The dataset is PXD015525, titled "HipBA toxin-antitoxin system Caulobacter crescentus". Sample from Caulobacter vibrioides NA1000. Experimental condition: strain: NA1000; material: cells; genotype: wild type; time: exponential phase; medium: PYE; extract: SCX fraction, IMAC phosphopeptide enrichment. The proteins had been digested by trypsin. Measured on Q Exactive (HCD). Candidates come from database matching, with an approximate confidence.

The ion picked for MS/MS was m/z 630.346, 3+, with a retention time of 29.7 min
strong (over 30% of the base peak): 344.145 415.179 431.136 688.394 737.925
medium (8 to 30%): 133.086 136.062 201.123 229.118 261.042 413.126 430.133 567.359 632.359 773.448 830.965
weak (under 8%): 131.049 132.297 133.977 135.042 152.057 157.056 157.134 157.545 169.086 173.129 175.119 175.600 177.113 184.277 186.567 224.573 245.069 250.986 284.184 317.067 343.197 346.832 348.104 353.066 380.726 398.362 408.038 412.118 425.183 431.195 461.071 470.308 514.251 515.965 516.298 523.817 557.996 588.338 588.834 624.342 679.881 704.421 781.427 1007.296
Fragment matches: y(1) 175.119 | a(2) 201.123 | b(2) 229.118 | y(5)(2+) 284.184 | b(3) 344.145 | b(4) 415.179 | y(4) 470.308 | b(5) 514.251 | y(14)(3+) 515.965 | y(14)(3+)+i 516.298 | y(9)(2+) 523.817 | y(5) 567.359 | y(10)(2+) 588.338 | y(10)(2+)+i 588.834 | parent-H2O(3+) 624.342 | y(12)-NH3(2+) 679.881 | y(12)(2+) 688.394 | y(6) 704.421 | y(13)(2+) 737.925 | y(14)(2+) 773.448 | y(15)(2+) 830.965
Candidate: (+27.99)-SLDAVLSEVSRHPPVVR
How sure: 0.85
Modified residues: formylation on the N-terminus | Formula: C82H137N25O26 | Calculated mass: 1888.0167 Da | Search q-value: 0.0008 | Source protein: Superoxide dismutase (CCNA_01855, A0A0H3C8Y7) | Residues: 87-103 | Organism: Caulobacter vibrioides | Stretches of unproven order: S1-L2, L6-S7, V9-R11, P14-V16